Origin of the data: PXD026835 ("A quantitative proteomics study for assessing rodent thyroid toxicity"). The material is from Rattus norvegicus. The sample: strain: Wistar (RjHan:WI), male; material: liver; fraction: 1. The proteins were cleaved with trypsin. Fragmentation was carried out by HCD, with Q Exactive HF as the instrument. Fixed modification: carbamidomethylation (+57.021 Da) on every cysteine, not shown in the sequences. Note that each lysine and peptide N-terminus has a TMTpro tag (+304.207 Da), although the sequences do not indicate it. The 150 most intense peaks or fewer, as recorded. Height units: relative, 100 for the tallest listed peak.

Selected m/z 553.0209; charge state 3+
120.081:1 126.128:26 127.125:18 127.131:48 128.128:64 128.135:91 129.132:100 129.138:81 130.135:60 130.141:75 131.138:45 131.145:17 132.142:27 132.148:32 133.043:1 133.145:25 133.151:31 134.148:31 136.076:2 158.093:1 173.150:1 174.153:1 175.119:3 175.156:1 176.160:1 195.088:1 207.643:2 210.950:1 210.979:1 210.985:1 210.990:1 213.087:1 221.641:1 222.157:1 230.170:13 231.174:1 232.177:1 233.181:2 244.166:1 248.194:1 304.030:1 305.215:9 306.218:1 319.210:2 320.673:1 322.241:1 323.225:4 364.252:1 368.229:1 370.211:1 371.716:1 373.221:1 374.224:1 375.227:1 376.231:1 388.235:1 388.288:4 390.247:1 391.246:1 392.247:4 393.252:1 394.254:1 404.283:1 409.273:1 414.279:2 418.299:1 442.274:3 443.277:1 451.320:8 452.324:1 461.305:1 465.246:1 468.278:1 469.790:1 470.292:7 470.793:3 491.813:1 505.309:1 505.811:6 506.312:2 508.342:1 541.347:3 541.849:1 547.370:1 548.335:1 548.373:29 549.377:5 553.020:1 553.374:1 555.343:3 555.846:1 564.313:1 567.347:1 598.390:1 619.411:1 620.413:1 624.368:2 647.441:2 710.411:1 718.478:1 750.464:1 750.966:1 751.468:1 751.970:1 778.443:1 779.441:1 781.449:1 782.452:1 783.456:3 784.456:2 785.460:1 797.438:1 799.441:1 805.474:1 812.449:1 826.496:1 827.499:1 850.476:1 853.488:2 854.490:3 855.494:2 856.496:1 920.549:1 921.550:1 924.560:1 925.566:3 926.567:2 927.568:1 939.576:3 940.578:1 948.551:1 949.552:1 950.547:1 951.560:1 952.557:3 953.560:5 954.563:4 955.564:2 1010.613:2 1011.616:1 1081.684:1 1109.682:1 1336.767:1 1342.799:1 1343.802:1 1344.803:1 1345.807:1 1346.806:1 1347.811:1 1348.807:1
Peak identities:
126.128	tag reporter
127.125	tag reporter
127.131	tag reporter
128.128	tag reporter
128.135	tag reporter
129.132	tag reporter
129.138	tag reporter
130.135	tag reporter
130.141	tag reporter
131.138	tag reporter
131.145	tag reporter
132.142	tag reporter
132.148	tag reporter
133.145	tag reporter
133.151	tag reporter
134.148	tag reporter
305.215	whole tag
306.218	whole tag M+1
364.252	a1
392.247	b1
393.252	b1 M+1
451.320	y1
452.324	y1 M+1
470.292	b3²⁺
470.793	b3²⁺ M+1
505.811	b4²⁺
506.312	b4²⁺ M+1
548.373	y2
549.377	y2 M+1
553.020	p³⁺
555.343	b5²⁺
555.846	b5²⁺ M+1
647.441	y3
718.478	y4
939.576	b3
940.578	b3 M+1
1010.613	b4
1011.616	b4 M+1
1081.684	a5
1109.682	b5
Shortlist:
- SKDAVPK | 0.98
Chemical formula: C56[13C]21H132N12[15N]6O20
Intensity explained: 85%
Cleavages seen: 5 of 6
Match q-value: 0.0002
Neutral mass: 1656.041 Da
Residues whose order the peaks leave open: K2-D3